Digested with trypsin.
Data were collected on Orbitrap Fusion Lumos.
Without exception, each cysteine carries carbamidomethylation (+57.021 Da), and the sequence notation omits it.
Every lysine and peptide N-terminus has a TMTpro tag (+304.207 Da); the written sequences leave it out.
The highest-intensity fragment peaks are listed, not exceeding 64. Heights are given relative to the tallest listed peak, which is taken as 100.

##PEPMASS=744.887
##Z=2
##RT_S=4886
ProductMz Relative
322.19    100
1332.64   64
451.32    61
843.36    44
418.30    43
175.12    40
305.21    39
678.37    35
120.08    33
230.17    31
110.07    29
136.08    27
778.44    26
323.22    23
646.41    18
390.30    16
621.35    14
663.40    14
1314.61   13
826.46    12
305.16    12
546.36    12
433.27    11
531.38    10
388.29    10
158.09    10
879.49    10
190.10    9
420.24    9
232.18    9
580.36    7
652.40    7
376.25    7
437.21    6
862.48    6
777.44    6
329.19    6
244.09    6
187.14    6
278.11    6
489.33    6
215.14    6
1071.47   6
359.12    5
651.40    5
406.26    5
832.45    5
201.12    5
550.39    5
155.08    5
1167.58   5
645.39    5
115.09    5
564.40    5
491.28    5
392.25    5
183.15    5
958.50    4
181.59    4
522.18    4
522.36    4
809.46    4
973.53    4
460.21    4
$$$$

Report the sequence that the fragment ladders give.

Given a precursor m/z of 744.887 and a charge of 2+, the neutral mass equals 1487.759 Da.

From a start of water plus a proton (19.018), the y ions read from the C-terminal end:
y1 175.12: +156.10 = R
y2 322.19: +147.07 = F
y3 437.21: +115.02 = D
y ion 843.36: +406.15 = residues left unassigned
y ion 1071.47: +228.11 = a gap that fits D + L/I, or E + V, or M + P (order open)
Last y -> MH+ (whole peptide): 417.30 = L/I with the terminal +304.21

b ions: N-terminus first, starting mass one proton (1.007):
b1 418.30: +417.29 = L/I with the terminal +304.21
b2 531.38: +113.08 = L/I
b3 646.41: +115.03 = D
b4 809.46: +163.05 = Y
b ion 1167.58: +358.12 = residues left unassigned
Whole peptide (MH+, less water) minus the last b ion: 303.18 = a gap that fits F + R (order open)

Across the two ladders, b 809.46 to the complement of y 437.21: 243.10 = a gap that fits D + Q, or E + N, or G + W (order open)

Sequence with mass gaps: LLDY[243.10 Da]DFR. Leu and Ile weigh the same, so both are written L.

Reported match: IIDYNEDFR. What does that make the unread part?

- NE: calculated 243.086, observed 243.10
Its calculated mass is 1487.758 Da, and the precursor gives 1487.759.

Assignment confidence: 99%
Labelled peaks:
175.12,y1
322.19,y2
437.21,y3
843.36,y6
1071.47,y8
418.30,b1
531.38,b2
646.41,b3
809.46,b4
1167.58,b7
158.09,y1-NH3
305.16,y2-NH3
390.30,a1
359.12,int(NED)
522.18,int(DYNE)
120.08,imm F
136.08,imm Y
305.21,cleaved tag
Apparently also in the isolation window: STQGVTLTDLQEAEK, 3+, precursor 743.41. Ions: y1 451.32, y2 580.36, b3 621.35, y3 651.40, b4 678.37, b5 777.44